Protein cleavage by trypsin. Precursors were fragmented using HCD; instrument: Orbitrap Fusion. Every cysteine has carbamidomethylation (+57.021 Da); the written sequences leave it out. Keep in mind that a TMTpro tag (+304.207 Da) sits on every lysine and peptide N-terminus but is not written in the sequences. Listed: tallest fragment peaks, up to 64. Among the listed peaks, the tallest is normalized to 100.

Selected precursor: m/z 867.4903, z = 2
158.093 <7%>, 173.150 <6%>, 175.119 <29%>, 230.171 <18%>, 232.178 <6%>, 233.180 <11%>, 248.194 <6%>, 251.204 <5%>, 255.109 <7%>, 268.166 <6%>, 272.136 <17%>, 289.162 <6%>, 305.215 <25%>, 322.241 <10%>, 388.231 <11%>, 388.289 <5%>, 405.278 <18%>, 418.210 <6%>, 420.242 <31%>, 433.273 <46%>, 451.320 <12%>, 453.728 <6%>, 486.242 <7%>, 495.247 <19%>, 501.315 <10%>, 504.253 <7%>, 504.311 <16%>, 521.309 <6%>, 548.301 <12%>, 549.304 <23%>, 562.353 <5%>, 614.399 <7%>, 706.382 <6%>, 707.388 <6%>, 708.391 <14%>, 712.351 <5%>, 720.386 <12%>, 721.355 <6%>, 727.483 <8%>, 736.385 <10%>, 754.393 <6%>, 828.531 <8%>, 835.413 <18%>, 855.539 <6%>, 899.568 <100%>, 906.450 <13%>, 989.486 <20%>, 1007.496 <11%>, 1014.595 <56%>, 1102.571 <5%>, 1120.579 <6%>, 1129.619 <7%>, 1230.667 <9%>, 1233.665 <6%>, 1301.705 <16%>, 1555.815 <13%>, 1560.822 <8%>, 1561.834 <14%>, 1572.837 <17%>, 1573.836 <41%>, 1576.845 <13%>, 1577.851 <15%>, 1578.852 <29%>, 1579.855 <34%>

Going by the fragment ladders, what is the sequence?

For precursor m/z 867.4903 and charge 2+: neutral mass 1732.966 Da.

Reading from the C-terminal end, the y series starts at water plus a proton (19.018):
y1 175.119: +156.101 = R
y2 289.162: +114.043 = N
y3 388.231: +99.069 = V
y4 501.315: +113.084 = L/I
y5 614.399: +113.084 = L/I
y6 727.483: +113.084 = L/I
y7 828.531: +101.048 = T
y8 899.568: +71.037 = A
y9 1014.595: +115.027 = D
y10 1129.619: +115.024 = D
y11 1230.667: +101.048 = T
y12 1301.705: +71.038 = A
The last y ion falls 432.27 short of MH+, which corresponds to Q with the terminal +304.21

b ladder from the N-terminus, baseline proton = 1.007:
b1 433.273: +432.266 = Q with the terminal +304.21
b2 504.311: +71.038 = A
b4 720.386: +216.075 = perhaps D + T, or E + S (order unknown)
b5 835.413: +115.027 = D
b6 906.450: +71.037 = A
b7 1007.496: +101.046 = T
b8 1120.579: +113.083 = L/I
b9 1233.665: +113.086 = L/I

Peptide match QATDDATLLIVNR; calc. mass 1732.964 Da. The ladders do not distinguish L from I.

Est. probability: 99%
Fragment annotation:
* 175.119 = y(1)
* 289.162 = y(2)
* 388.231 = y(3)
* 501.315 = y(4)
* 614.399 = y(5)
* 727.483 = y(6)
* 828.531 = y(7)
* 899.568 = y(8)
* 1014.595 = y(9)
* 1129.619 = y(10)
* 1230.667 = y(11)
* 1301.705 = y(12)
* 433.273 = b(1)
* 504.311 = b(2)
* 720.386 = b(4)
* 835.413 = b(5)
* 906.450 = b(6)
* 1007.496 = b(7)
* 1120.579 = b(8)
* 1233.665 = b(9)
* 158.093 = y(1)-17
* 272.136 = y(2)-17
* 989.486 = b(7)-18
* 1102.571 = b(8)-18
* 405.278 = a(1)
* 305.215 = cleaved tag